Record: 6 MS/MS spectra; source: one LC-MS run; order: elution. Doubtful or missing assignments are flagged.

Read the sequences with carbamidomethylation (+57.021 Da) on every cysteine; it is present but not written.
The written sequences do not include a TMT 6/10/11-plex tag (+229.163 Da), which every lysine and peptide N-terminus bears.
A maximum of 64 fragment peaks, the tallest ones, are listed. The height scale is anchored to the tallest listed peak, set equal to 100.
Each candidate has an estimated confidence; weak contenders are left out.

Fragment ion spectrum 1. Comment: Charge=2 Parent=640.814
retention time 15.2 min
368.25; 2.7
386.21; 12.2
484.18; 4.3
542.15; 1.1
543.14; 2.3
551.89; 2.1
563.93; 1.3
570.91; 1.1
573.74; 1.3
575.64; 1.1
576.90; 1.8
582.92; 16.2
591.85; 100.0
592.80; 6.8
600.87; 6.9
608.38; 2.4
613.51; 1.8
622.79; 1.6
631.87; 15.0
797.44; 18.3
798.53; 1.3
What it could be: no peptide assigned

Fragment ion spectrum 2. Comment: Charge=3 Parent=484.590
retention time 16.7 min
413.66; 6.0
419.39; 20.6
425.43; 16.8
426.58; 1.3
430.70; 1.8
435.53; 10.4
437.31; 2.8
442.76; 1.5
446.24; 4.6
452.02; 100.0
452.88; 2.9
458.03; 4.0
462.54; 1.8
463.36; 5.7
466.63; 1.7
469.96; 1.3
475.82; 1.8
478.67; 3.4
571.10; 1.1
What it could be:
1) QGGT[Phospho]TATRPPR with an M+1 precursor, 25%
2) QGGTT[Phospho]ATRPPR with an M+1 precursor, 15%
3) QGGTTAT[Phospho]RPPR with an M+1 precursor, 15%
These differ only in where the modification sits.
Ion assignments under the best match:
413.66; 6.0 (unassigned)
419.39; 20.6 (unassigned)
425.43; 16.8 (unassigned)
426.58; 1.3 (unassigned)
430.70; 1.8 (unassigned)
435.53; 10.4 (unassigned)
437.31; 2.8 (unassigned)
442.76; 1.5 (unassigned)
446.24; 4.6 (unassigned)
452.02; 100.0 (precursor-H3PO4 3+)
452.88; 2.9 (unassigned)
458.03; 4.0 (unassigned)
462.54; 1.8 (unassigned)
463.36; 5.7 (unassigned)
466.63; 1.7 (unassigned)
469.96; 1.3 (unassigned)
475.82; 1.8 (unassigned)
478.67; 3.4 (unassigned)
571.10; 1.1 (unassigned)

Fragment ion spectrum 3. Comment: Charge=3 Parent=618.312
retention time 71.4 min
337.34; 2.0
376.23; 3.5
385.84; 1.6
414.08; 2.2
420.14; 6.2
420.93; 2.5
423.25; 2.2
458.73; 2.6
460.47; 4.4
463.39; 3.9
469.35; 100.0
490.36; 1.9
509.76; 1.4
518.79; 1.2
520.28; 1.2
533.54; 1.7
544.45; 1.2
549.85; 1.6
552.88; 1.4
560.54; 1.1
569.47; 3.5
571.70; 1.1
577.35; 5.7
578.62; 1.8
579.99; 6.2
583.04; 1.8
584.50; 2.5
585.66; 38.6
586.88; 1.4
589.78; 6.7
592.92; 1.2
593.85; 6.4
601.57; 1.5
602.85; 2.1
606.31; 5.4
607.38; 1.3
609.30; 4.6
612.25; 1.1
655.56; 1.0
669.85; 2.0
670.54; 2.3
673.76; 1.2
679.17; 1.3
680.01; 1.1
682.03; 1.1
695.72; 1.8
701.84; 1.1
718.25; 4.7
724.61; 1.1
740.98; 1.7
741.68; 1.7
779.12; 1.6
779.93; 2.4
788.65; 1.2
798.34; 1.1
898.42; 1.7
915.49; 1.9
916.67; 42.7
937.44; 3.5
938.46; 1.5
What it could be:
1) GNNEGSGAPS[Phospho]PLSK, 99%
PTMs: phosphorylation on S10
Explained intensity: 63%
Bond coverage: 4 of 13
Termini: one end was not made by the enzyme
Ion assignments:
337.34; 2.0 (unassigned)
376.23; 3.5 (y1)
385.84; 1.6 (unassigned)
414.08; 2.2 (unassigned)
420.14; 6.2 (unassigned)
420.93; 2.5 (unassigned)
423.25; 2.2 (b7 2+)
458.73; 2.6 (b8 2+)
460.47; 4.4 (unassigned)
463.39; 3.9 (y2)
469.35; 100.0 (y6 2+)
490.36; 1.9 (unassigned)
509.76; 1.4 (unassigned)
518.79; 1.2 (unassigned)
520.28; 1.2 (unassigned)
533.54; 1.7 (unassigned)
544.45; 1.2 (unassigned)
549.85; 1.6 (unassigned)
552.88; 1.4 (unassigned)
560.54; 1.1 (unassigned)
569.47; 3.5 (unassigned)
571.70; 1.1 (unassigned)
577.35; 5.7 (unassigned)
578.62; 1.8 (unassigned)
579.99; 6.2 (unassigned)
583.04; 1.8 (unassigned)
584.50; 2.5 (unassigned)
585.66; 38.6 (precursor-H3PO4 3+)
586.88; 1.4 (unassigned)
589.78; 6.7 (unassigned)
592.92; 1.2 (unassigned)
593.85; 6.4 (unassigned)
601.57; 1.5 (unassigned)
602.85; 2.1 (unassigned)
606.31; 5.4 (unassigned)
607.38; 1.3 (unassigned)
609.30; 4.6 (unassigned)
612.25; 1.1 (unassigned)
655.56; 1.0 (unassigned)
669.85; 2.0 (unassigned)
670.54; 2.3 (unassigned)
673.76; 1.2 (unassigned)
679.17; 1.3 (unassigned)
680.01; 1.1 (unassigned)
682.03; 1.1 (unassigned)
695.72; 1.8 (unassigned)
701.84; 1.1 (unassigned)
718.25; 4.7 (unassigned)
724.61; 1.1 (unassigned)
740.98; 1.7 (unassigned)
741.68; 1.7 (unassigned)
779.12; 1.6 (unassigned)
779.93; 2.4 (unassigned)
788.65; 1.2 (unassigned)
798.34; 1.1 (unassigned)
898.42; 1.7 (unassigned)
915.49; 1.9 (unassigned)
916.67; 42.7 (b8)
937.44; 3.5 (y6)
938.46; 1.5 (y6 M+1)

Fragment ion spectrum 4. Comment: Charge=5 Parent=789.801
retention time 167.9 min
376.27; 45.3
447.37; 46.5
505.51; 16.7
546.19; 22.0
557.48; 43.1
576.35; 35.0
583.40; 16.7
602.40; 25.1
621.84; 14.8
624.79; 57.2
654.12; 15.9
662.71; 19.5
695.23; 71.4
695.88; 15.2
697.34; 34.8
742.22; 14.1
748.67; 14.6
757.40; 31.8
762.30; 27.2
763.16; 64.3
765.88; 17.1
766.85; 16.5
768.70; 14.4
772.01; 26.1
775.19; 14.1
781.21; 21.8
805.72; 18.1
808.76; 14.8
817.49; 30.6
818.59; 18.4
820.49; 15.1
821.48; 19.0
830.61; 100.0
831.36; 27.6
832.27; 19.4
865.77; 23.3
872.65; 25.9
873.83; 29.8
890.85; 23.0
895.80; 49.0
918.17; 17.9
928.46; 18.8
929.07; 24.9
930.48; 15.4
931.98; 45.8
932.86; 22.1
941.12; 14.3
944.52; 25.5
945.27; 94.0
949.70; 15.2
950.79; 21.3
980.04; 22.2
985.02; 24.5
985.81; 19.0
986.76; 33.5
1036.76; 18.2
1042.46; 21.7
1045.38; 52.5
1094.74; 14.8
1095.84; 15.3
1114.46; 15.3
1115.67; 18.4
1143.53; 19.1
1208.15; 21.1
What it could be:
1) GVAASTNDPEAAHAMLDSARDVMEGSAMLIQEAK, 85%
PTMs: only the fixed ones
Explained intensity: 18%
Bond coverage: 7 of 33
Ion assignments:
376.27; 45.3 (y1)
447.37; 46.5 (y2)
505.51; 16.7 (unassigned)
546.19; 22.0 (unassigned)
557.48; 43.1 (unassigned)
576.35; 35.0 (y3)
583.40; 16.7 (unassigned)
602.40; 25.1 (unassigned)
621.84; 14.8 (unassigned)
624.79; 57.2 (unassigned)
654.12; 15.9 (unassigned)
662.71; 19.5 (unassigned)
695.23; 71.4 (unassigned)
695.88; 15.2 (unassigned)
697.34; 34.8 (unassigned)
742.22; 14.1 (unassigned)
748.67; 14.6 (unassigned)
757.40; 31.8 (unassigned)
762.30; 27.2 (unassigned)
763.16; 64.3 (unassigned)
765.88; 17.1 (unassigned)
766.85; 16.5 (unassigned)
768.70; 14.4 (unassigned)
772.01; 26.1 (unassigned)
775.19; 14.1 (unassigned)
781.21; 21.8 (unassigned)
805.72; 18.1 (unassigned)
808.76; 14.8 (unassigned)
817.49; 30.6 (y5)
818.59; 18.4 (y5 M+1)
820.49; 15.1 (unassigned)
821.48; 19.0 (unassigned)
830.61; 100.0 (unassigned)
831.36; 27.6 (unassigned)
832.27; 19.4 (unassigned)
865.77; 23.3 (unassigned)
872.65; 25.9 (unassigned)
873.83; 29.8 (unassigned)
890.85; 23.0 (unassigned)
895.80; 49.0 (unassigned)
918.17; 17.9 (unassigned)
928.46; 18.8 (b8-NH3)
929.07; 24.9 (unassigned)
930.48; 15.4 (y6)
931.98; 45.8 (b17-H2O 2+)
932.86; 22.1 (unassigned)
941.12; 14.3 (b17 2+)
944.52; 25.5 (unassigned)
945.27; 94.0 (unassigned)
949.70; 15.2 (unassigned)
950.79; 21.3 (unassigned)
980.04; 22.2 (unassigned)
985.02; 24.5 (unassigned)
985.81; 19.0 (unassigned)
986.76; 33.5 (unassigned)
1036.76; 18.2 (unassigned)
1042.46; 21.7 (b9)
1045.38; 52.5 (unassigned)
1094.74; 14.8 (unassigned)
1095.84; 15.3 (unassigned)
1114.46; 15.3 (unassigned)
1115.67; 18.4 (y8-NH3)
1143.53; 19.1 (unassigned)
1208.15; 21.1 (unassigned)

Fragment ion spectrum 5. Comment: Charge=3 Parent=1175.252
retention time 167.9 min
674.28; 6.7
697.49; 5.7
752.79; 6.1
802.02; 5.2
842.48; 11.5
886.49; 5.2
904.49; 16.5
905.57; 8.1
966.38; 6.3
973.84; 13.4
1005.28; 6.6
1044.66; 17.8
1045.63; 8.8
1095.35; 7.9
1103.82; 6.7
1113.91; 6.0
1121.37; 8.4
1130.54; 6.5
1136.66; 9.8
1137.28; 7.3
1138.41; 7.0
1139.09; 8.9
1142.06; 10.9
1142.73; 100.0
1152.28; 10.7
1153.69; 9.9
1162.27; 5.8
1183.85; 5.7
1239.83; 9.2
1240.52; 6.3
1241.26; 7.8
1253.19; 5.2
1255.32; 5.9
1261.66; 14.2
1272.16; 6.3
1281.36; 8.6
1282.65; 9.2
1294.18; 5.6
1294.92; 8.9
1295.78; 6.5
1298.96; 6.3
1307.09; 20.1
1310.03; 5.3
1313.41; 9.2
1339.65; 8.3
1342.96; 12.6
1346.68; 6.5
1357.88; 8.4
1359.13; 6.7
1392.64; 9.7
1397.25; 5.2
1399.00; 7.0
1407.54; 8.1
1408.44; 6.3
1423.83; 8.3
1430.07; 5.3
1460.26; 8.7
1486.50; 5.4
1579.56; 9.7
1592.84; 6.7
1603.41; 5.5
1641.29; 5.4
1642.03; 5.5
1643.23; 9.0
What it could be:
1) SLLLADSN[Deamidated]GYTNLPDVVQPSHS[Phospho]PTENSK with an M+1 precursor, 70%
2) SLLLADSNGYTN[Deamidated]LPDVVQPSHS[Phospho]PTENSK with an M+1 precursor, 5%
Ion assignments under the best match:
674.28; 6.7 (unassigned)
697.49; 5.7 (unassigned)
752.79; 6.1 (unassigned)
802.02; 5.2 (unassigned)
842.48; 11.5 (b6)
886.49; 5.2 (y6-H2O)
904.49; 16.5 (y6)
905.57; 8.1 (y6 M+1)
966.38; 6.3 (unassigned)
973.84; 13.4 (unassigned)
1005.28; 6.6 (unassigned)
1044.66; 17.8 (b8)
1045.63; 8.8 (b8 M+1)
1095.35; 7.9 (unassigned)
1103.82; 6.7 (unassigned)
1113.91; 6.0 (unassigned)
1121.37; 8.4 (unassigned)
1130.54; 6.5 (unassigned)
1136.66; 9.8 (unassigned)
1137.28; 7.3 (unassigned)
1138.41; 7.0 (unassigned)
1139.09; 8.9 (unassigned)
1142.06; 10.9 (unassigned)
1142.73; 100.0 (precursor-H3PO4 3+)
1152.28; 10.7 (unassigned)
1153.69; 9.9 (unassigned)
1162.27; 5.8 (unassigned)
1183.85; 5.7 (unassigned)
1239.83; 9.2 (unassigned)
1240.52; 6.3 (unassigned)
1241.26; 7.8 (unassigned)
1253.19; 5.2 (unassigned)
1255.32; 5.9 (unassigned)
1261.66; 14.2 (unassigned)
1272.16; 6.3 (unassigned)
1281.36; 8.6 (unassigned)
1282.65; 9.2 (unassigned)
1294.18; 5.6 (unassigned)
1294.92; 8.9 (unassigned)
1295.78; 6.5 (unassigned)
1298.96; 6.3 (unassigned)
1307.09; 20.1 (unassigned)
1310.03; 5.3 (unassigned)
1313.41; 9.2 (unassigned)
1339.65; 8.3 (unassigned)
1342.96; 12.6 (unassigned)
1346.68; 6.5 (unassigned)
1357.88; 8.4 (unassigned)
1359.13; 6.7 (unassigned)
1392.64; 9.7 (y10)
1397.25; 5.2 (unassigned)
1399.00; 7.0 (unassigned)
1407.54; 8.1 (unassigned)
1408.44; 6.3 (unassigned)
1423.83; 8.3 (unassigned)
1430.07; 5.3 (unassigned)
1460.26; 8.7 (unassigned)
1486.50; 5.4 (unassigned)
1579.56; 9.7 (unassigned)
1592.84; 6.7 (b13)
1603.41; 5.5 (unassigned)
1641.29; 5.4 (unassigned)
1642.03; 5.5 (unassigned)
1643.23; 9.0 (unassigned)

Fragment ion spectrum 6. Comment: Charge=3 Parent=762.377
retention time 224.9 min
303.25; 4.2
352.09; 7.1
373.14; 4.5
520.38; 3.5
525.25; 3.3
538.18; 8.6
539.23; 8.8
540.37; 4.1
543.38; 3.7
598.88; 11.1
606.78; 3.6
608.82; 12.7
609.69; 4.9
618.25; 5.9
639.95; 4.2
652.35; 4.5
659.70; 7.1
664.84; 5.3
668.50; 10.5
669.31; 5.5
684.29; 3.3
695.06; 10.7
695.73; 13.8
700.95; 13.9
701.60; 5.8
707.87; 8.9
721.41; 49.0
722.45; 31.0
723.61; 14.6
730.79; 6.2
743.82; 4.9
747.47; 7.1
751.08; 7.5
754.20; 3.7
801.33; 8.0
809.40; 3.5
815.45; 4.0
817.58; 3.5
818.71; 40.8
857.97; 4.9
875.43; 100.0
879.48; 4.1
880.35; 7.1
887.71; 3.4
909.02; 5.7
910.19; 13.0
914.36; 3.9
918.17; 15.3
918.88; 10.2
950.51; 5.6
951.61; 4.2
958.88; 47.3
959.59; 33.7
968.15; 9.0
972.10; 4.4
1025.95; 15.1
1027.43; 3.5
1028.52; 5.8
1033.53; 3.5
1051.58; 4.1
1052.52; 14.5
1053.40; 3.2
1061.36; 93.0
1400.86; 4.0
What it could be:
1) GAS[Phospho]PVPESSLTADLLSVDAF, 65%
Ion assignments:
303.25; 4.2 (unassigned)
352.09; 7.1 (y3)
373.14; 4.5 (unassigned)
520.38; 3.5 (y5-H2O)
525.25; 3.3 (b3)
538.18; 8.6 (y5)
539.23; 8.8 (unassigned)
540.37; 4.1 (unassigned)
543.38; 3.7 (unassigned)
598.88; 11.1 (unassigned)
606.78; 3.6 (unassigned)
608.82; 12.7 (b10-H2O 2+)
609.69; 4.9 (unassigned)
618.25; 5.9 (unassigned)
639.95; 4.2 (unassigned)
652.35; 4.5 (unassigned)
659.70; 7.1 (unassigned)
664.84; 5.3 (unassigned)
668.50; 10.5 (b11 2+)
669.31; 5.5 (unassigned)
684.29; 3.3 (unassigned)
695.06; 10.7 (b12-H2O 2+)
695.73; 13.8 (unassigned)
700.95; 13.9 (unassigned)
701.60; 5.8 (unassigned)
707.87; 8.9 (unassigned)
721.41; 49.0 (b5)
722.45; 31.0 (unassigned)
723.61; 14.6 (unassigned)
730.79; 6.2 (unassigned)
743.82; 4.9 (unassigned)
747.47; 7.1 (unassigned)
751.08; 7.5 (unassigned)
754.20; 3.7 (unassigned)
801.33; 8.0 (unassigned)
809.40; 3.5 (unassigned)
815.45; 4.0 (unassigned)
817.58; 3.5 (unassigned)
818.71; 40.8 (unassigned)
857.97; 4.9 (unassigned)
875.43; 100.0 (unassigned)
879.48; 4.1 (y8)
880.35; 7.1 (unassigned)
887.71; 3.4 (unassigned)
909.02; 5.7 (b16-H2O 2+)
910.19; 13.0 (unassigned)
914.36; 3.9 (unassigned)
918.17; 15.3 (b16 2+)
918.88; 10.2 (b17-H3PO4 2+)
950.51; 5.6 (y9)
951.61; 4.2 (y9 M+1)
958.88; 47.3 (b17-H2O 2+)
959.59; 33.7 (unassigned)
968.15; 9.0 (unassigned)
972.10; 4.4 (unassigned)
1025.95; 15.1 (unassigned)
1027.43; 3.5 (unassigned)
1028.52; 5.8 (unassigned)
1033.53; 3.5 (y10-H2O)
1051.58; 4.1 (y10)
1052.52; 14.5 (unassigned)
1053.40; 3.2 (unassigned)
1061.36; 93.0 (unassigned)
1400.86; 4.0 (unassigned)

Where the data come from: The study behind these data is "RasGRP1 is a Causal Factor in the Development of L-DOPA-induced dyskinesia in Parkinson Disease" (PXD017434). organism=Mus musculus. Conditions of this sample: material: striatum; treatment: L-DOPA; extract: phosphopeptide enrichment (Fe-NTA). The protease here was trypsin. Precursors were fragmented using CID; instrument: Orbitrap Fusion. Fragment m/z values are accurate only to about 0.5.